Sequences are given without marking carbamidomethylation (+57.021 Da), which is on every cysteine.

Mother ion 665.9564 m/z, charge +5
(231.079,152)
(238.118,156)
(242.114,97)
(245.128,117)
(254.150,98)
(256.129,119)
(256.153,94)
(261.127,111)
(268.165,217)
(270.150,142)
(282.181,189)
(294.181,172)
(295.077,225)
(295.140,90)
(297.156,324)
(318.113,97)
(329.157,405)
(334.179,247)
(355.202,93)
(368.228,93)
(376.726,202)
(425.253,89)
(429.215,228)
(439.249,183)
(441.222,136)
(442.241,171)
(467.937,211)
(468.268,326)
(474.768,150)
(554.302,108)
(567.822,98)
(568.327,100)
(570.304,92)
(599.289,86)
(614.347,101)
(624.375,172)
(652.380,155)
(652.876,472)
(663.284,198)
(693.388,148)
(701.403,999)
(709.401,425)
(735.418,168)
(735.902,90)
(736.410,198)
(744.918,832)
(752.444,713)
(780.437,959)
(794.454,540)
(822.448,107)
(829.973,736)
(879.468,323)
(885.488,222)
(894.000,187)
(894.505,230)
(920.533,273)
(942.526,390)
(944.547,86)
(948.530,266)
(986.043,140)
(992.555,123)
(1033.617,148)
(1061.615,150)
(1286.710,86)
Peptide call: GDRLPLGAPALM[Oxidation]M[Oxidation]SPQAVSPGLVRPDLLHER (prob. 0.99)
Modified residues: oxidation on M12 and oxidation on M13; Calculated monoisotopic mass: 3324.7435 Da; Share of listed intensity explained: 80%; Cleavages seen: 21 of 30; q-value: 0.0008; Order taken from the database: G1-R3, G21-L22, V23-R24, P25-L27, H29-R31
Peaks accounted for: 441.222 [y3], 554.302 [y4], 879.468 [y7], 567.822 [y9 2+], 652.876 [y11 2+], 701.403 [y12 2+], 467.937 [y12 3+], 744.918 [y13 2+], 794.454 [y14 2+], 829.973 [y15 2+], 894.000 [y16 2+], 942.526 [y17 2+], 986.043 [y18 2+], 329.157 [b3], 442.241 [b4], 270.150 [b5 2+], 652.380 [b6], 709.401 [b7], 355.202 [b7 2+], 780.437 [b8], 439.249 [b9 2+], 948.530 [b10], 474.768 [b10 2+], 1061.615 [b11], 736.410 [y13-NH3 2+], 885.488 [y16-NH3 2+], 752.444 [a8], 920.533 [a10], 1033.617 [a11], 242.114 [int. SPG], 261.127 [int. LM[Oxidation]], 268.165 [int. PLG], 282.181 [int. PAL], 295.077 [int. M[Oxidation]M[Oxidation]], 297.156 [int. PQA], 429.215 [int. PALM[Oxidation]], 663.284 [int. PALM[Oxidation]M[Oxidation]S], 468.268 [y12 3+ iso1], 568.327 [y9 2+ iso1], 894.505 [y16 2+ iso1]

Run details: The peptides result from digestion with trypsin. Dissociation method: HCD.